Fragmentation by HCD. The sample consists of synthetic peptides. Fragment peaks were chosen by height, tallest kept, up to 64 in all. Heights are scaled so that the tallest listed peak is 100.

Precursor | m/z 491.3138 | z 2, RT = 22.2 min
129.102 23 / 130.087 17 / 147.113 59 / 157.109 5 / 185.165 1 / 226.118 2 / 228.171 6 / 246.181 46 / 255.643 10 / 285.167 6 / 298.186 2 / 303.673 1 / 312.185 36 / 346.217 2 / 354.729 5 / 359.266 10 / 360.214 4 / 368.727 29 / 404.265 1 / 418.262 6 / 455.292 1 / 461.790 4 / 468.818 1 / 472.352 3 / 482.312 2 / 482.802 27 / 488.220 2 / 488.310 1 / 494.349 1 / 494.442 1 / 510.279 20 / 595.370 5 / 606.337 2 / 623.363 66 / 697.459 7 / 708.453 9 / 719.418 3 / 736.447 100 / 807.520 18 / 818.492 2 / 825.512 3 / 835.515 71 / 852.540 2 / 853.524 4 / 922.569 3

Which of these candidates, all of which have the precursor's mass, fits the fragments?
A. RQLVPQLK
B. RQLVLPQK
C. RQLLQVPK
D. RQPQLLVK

The answer is D, RQPQLLVK.

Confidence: very strong
Annotated peaks:
736.447	b6
835.515	b7
623.363	b5
147.113	y1
246.181	y2
312.185	b5 2+
368.727	b6 2+
482.802	precursor-NH3 2+
129.102	y1-H2O
510.279	b4
807.520	a7
130.087	y1-NH3
255.643	b4 2+
359.266	y3
708.453	a6
697.459	y6
285.167	b2
228.171	y2-H2O
418.262	b7 2+
595.370	a5
360.214	b6-NH3 2+
472.352	y4
719.418	b6-NH3
825.512	y7
482.312	precursor-H2O 2+
606.337	b5-NH3
226.118	int. QP
818.492	b7-NH3
303.673	b5-NH3 2+